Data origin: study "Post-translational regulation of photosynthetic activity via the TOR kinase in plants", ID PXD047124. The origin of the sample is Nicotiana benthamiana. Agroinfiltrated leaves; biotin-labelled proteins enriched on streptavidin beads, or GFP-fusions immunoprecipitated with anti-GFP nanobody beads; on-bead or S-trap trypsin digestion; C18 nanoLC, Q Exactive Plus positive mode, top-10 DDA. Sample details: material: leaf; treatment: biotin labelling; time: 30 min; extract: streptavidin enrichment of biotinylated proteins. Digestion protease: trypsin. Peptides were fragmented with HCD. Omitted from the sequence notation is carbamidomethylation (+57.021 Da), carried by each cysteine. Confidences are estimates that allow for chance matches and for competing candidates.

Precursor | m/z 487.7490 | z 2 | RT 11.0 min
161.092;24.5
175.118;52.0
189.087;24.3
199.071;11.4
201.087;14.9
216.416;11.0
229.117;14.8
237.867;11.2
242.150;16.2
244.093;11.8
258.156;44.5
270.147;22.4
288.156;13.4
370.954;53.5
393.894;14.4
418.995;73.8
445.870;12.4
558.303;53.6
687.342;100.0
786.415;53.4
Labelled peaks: 687.342 -> y6; 558.303 -> y5; 786.415 -> y7; 175.118 -> y1; 161.092 -> a2; 189.087 -> b2; 270.147 -> b3-H2O; 229.117 -> internal VE; 288.156 -> b3
Peptide candidates: {"TSVESQAPR": "99%"}
Modifications: none | Molecular formula: C39H67N13O16 | Theoretical neutral mass: 973.4829 Da | Error: +0.6 ppm | Intensity explained: 57% | Cleavages seen: 4 of 8 | Protein: Actin cytoskeleton-regulatory complex protein PAN1-like isoform X1 (LOC104214921, A0A1U7VDD8) | Residues: 1178-1186 | Precursor neutral mass: 973.483 Da | Residues the ladder does not order: T1-S2, S5-P8